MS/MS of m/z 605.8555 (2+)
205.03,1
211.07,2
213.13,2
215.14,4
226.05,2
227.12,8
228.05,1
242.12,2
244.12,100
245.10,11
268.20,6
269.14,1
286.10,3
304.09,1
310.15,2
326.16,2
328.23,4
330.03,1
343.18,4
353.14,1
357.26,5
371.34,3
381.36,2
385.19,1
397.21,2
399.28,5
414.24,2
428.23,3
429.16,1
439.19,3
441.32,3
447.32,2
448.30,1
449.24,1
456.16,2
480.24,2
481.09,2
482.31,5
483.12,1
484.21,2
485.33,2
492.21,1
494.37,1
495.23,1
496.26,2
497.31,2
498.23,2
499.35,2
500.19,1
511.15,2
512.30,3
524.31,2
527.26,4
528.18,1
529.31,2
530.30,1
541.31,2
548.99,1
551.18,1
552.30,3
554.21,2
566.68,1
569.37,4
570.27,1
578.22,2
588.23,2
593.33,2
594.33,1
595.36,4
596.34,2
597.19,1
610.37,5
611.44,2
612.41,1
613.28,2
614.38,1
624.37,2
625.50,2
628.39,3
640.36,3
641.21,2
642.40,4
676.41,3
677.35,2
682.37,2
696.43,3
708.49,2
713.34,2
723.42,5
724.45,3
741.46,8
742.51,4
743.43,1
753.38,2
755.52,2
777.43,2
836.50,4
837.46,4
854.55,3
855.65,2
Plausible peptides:
* LTAIQDVLLPQ (confidence 99%)
Chemical formula: C55H95N13O17 | Calculated monoisotopic mass: 1209.6969 Da | Explained intensity: 52% | Cleavages seen: 8 of 10 | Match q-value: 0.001 | Observed mass: 1209.696 Da
Fragment ions:
mz,ion
215.14,b2
227.12,y2-NH3
244.12,y2
268.20,b3-H2O
286.10,b3
357.26,y3
371.34,a4
399.28,b4
499.35,a5
527.26,b5
528.18,b5 isotope
569.37,y5
570.27,y5 isotope
624.37,b6-H2O
642.40,b6
723.42,b7-H2O
741.46,b7
742.51,b7 isotope
836.50,b8-H2O
837.46,b8-NH3
854.55,b8
855.65,b8 isotope

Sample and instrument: The sample was sourced from Arabidopsis thaliana. Sample details: genotype: DCS6 overexpression (YFP tag); treatment: immunoprecipitation bait DCS6 (YFP tag). Peptides were generated by digestion with trypsin. Acquired on Orbitrap Fusion with HCD. Expect fragment mass errors of up to 0.5 m/z.